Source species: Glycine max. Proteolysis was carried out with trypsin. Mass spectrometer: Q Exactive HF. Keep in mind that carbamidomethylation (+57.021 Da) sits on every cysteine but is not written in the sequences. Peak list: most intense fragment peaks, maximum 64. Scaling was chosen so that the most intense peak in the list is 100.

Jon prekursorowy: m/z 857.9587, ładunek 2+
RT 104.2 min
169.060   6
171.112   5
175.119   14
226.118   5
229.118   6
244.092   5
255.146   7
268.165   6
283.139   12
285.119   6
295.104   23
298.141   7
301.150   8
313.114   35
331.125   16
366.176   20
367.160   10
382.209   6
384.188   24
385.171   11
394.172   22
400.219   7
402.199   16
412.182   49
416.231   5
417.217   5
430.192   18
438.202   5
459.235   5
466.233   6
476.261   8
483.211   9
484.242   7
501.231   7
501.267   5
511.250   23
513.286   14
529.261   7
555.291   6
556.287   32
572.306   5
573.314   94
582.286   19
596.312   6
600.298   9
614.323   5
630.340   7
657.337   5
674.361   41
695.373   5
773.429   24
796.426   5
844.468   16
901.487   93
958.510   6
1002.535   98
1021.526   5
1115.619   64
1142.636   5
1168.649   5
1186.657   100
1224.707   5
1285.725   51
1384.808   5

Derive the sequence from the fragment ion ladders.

Charge 2+ and m/z 857.9587 put the neutral mass of the precursor at 1713.903 Da.

Here is the y series, read from the C-terminus and starting from water plus a proton (19.018):
y1 175.119: +156.101 = R
y 476.261: +301.142 = residues left unassigned
y 573.314: +97.053 = P
y 674.361: +101.047 = T
y 773.429: +99.068 = V
y 844.468: +71.039 = A
y 901.487: +57.019 = G
y 1002.535: +101.048 = T
y 1115.619: +113.084 = L/I
y 1186.657: +71.038 = A
y 1285.725: +99.068 = V
Between the last y ion and the whole peptide (MH+): 429.19 = residues left unassigned

b ions in order from the N-terminus, measured from a proton (1.007):
b 244.092: +243.085 = possibly D + Q, or E + N, or G + W (order not shown)
b 331.125: +87.033 = S
b 430.192: +99.067 = V
b 529.261: +99.069 = V
b 600.298: +71.037 = A

From these steps alone: <gap 243.085>SVVALTGAVTP<gap 301.142>R. L is written for L/I.

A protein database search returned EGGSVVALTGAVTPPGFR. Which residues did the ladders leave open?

The gap of 243.085 is EGG, calculated 243.086.
The gap of 301.142 is PGF, calculated 301.143.
Whole peptide: calculated 1713.905 Da, measured 1713.903.

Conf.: 0.99
Peak annotations:
1186.657 → y(12)
1002.535 → y(10)
573.314 → y(5)
901.487 → y(9)
1115.619 → y(11)
1285.725 → y(13)
412.182 → b(5)-H2O
674.361 → y(6)
313.114 → b(4)-H2O
556.287 → y(5)-NH3
773.429 → y(7)
511.250 → b(6)-H2O
582.286 → b(7)-H2O
430.192 → b(5)
402.199 → a(5)
844.468 → y(8)
331.125 → b(4)
175.119 → y(1)
600.298 → b(7)
476.261 → y(4)
301.150 → internal-GGSV
529.261 → b(6)
169.060 → b(2)-H2O
695.373 → b(8)-H2O
244.092 → b(3)
572.306 → a(7)
459.235 → y(4)-NH3
1168.649 → y(12)-H2O
796.426 → b(9)-H2O
657.337 → y(6)-NH3
171.112 → internal-VA
501.267 → a(6)